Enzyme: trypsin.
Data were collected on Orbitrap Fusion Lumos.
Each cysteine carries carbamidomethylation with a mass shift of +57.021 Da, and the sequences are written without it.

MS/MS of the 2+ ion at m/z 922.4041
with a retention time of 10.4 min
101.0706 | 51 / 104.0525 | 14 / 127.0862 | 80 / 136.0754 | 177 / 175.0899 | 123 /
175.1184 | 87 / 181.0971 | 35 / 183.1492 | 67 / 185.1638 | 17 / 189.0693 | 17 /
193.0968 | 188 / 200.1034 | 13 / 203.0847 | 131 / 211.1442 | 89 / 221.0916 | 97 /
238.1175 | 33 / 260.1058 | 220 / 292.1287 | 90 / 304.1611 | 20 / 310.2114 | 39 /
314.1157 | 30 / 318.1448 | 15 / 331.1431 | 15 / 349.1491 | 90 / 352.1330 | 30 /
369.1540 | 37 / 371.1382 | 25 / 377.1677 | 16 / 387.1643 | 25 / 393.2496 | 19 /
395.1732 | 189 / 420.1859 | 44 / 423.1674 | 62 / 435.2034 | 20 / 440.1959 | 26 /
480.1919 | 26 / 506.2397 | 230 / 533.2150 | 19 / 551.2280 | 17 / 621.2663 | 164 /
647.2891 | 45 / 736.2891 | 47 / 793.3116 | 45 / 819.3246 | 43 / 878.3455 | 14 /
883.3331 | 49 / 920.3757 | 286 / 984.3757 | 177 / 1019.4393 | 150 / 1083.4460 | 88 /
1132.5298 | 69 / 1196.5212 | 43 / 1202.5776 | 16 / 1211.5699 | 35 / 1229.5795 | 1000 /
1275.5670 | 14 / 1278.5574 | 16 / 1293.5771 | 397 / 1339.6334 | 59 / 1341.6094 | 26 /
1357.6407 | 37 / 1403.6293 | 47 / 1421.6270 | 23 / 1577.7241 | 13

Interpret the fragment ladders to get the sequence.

Neutral mass 1842.794 Da (precursor m/z 922.4041, 2+).

y series read C-terminus first; origin at water plus a proton (19.018):
y1 175.1184: +156.1006 = R
y2 304.1611: +129.0427 = E
y3 435.2034: +131.0423 = M
y4 506.2397: +71.0363 = A
y5 621.2663: +115.0266 = D
y6 736.2891: +115.0228 = D
y7 883.3331: +147.0440 = M(+15.99)
y8 984.3757: +101.0426 = T
y9 1083.4460: +99.0703 = V
y10 1196.5212: +113.0752 = L/I
y11 1293.5771: +97.0559 = P
y12 1421.6270: +128.0499 = Q
From: last y ion; to: whole peptide (MH+); difference: 422.17 = an unresolved gap

b series, N-terminal residue first, counted from a proton (1.007):
b2 203.0847: +202.0774 = a gap, perhaps A + M, or D + S, or T + T
b3 260.1058: +57.0211 = G
b4 423.1674: +163.0616 = Y
b5 551.2280: +128.0606 = Q

Partial sequence: <202.0774>GYQPLVTM[Oxidation]DDAMER. L is written for L/I.

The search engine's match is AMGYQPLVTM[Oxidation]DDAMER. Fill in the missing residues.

AM weighs 202.078, for the gap of 202.0774.
The peptide's calculated mass is 1842.795 Da.

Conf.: very high, 99%
Fragment assignments: {"Q immonium": 101.0706, "M immonium": 104.0525, "Y immonium": 136.0754, "a2": 175.0899, "y1": 175.1184, "internal PL-28": 183.1492, "internal MG": 189.0693, "internal GY-28": 193.0968, "b2": 203.0847, "internal PL": 211.1442, "internal GY": 221.0916, "b3": 260.1058, "internal YQ": 292.1287, "y2": 304.1611, "internal PLV": 310.2114, "internal GYQ": 349.1491, "internal MGY": 352.1330, "a4": 395.1732, "b4": 423.1674, "y3": 435.2034, "internal MGYQ": 480.1919, "y4": 506.2397, "b5-18": 533.2150, "b5": 551.2280, "y5": 621.2663, "y11^2": 647.2891, "y6": 736.2891, "y7-64": 819.3246, "y7": 883.3331, "y8-64": 920.3757, "y8": 984.3757, "y9-64": 1019.4393, "y9": 1083.4460, "y10-64": 1132.5298, "y10": 1196.5212, "y11-64": 1229.5795, "y11-18": 1275.5670, "y11": 1293.5771, "y12-64": 1357.6407, "y12-18": 1403.6293, "y12": 1421.6270, "y14-64": 1577.7241}